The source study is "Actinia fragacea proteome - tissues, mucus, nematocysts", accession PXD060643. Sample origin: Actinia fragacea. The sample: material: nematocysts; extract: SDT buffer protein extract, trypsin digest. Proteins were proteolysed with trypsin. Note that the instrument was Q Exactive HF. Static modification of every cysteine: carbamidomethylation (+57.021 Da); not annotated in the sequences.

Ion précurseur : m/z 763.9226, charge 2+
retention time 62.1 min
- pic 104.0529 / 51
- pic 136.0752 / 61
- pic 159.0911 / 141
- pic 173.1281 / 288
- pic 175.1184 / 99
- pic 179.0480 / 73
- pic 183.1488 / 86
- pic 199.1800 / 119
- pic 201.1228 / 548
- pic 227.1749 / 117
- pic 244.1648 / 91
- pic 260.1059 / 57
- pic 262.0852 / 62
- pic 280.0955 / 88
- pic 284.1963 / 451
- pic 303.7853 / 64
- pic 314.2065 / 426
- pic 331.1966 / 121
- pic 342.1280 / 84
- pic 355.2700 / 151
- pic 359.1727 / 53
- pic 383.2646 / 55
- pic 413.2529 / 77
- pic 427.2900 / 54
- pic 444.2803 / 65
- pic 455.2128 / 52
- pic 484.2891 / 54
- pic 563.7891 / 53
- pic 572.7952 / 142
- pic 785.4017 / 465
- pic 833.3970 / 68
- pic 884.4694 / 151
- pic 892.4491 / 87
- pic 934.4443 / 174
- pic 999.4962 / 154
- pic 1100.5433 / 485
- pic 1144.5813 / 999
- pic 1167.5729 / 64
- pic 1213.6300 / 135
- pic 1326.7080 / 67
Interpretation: LGLVPLTSDEVVER, high, 90%
PTMs: none | Elemental formula: C67H115N17O23 | Calculated mass: 1525.8352 Da | Share of listed intensity explained: 34% | Cleavages seen: 5 of 13 | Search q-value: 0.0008 | Protein match: DNA-directed RNA polymerase II subunit RPB3 (LOC116296903, A0A6P8HZN1) | Position in protein: 68-81 | Precursor neutral mass: 1525.831 Da | Stretches of unproven order: L1-L3, P5-L6, S8-E13
Peak assignments: y1 at 175.12; b3 at 284.20; a4 at 355.27; b4 at 383.26; y4-H2O at 484.29; y10-H2O++ at 563.79; y10++ at 572.80; y7 at 833.40; y8 at 934.44; y10 at 1144.58